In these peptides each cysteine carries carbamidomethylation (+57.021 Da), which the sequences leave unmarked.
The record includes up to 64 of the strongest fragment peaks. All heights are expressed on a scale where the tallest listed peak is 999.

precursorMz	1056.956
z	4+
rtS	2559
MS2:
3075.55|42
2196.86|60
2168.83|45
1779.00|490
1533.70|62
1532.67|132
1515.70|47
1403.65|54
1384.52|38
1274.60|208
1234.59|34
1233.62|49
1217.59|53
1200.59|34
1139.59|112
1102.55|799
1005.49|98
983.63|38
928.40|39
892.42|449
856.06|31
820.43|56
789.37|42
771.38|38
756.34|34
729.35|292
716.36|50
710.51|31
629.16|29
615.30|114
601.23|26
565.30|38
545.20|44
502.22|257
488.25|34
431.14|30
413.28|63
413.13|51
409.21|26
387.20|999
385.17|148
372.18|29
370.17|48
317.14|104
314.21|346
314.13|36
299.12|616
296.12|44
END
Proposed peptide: SLLVNDECIACDACREECPSEAIEEGDPIYNIDPDR [good]
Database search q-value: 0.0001
Matched peaks: internal PSE-H2O (296.12) | internal PSE (314.13) | b3 (314.21) | y3-NH3 (370.17) | internal IEE (372.18) | internal PSEA (385.17) | y3 (387.20) | b4 (413.28) | internal EEGD (431.14) | internal PIYN (488.25) | y4 (502.22) | y5 (615.30) | internal PIYNID (716.36) | y6 (729.35) | b7 (771.38) | y7 (892.42) | y8 (1005.49) | y9 (1102.55) | y10 (1217.59) | y11 (1274.60) | y12 (1403.65) | y13 (1532.67)

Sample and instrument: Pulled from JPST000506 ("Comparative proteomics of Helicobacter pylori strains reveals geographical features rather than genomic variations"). Sample details: organism: Helicobacter pylori. The enzyme used for digestion was trypsin.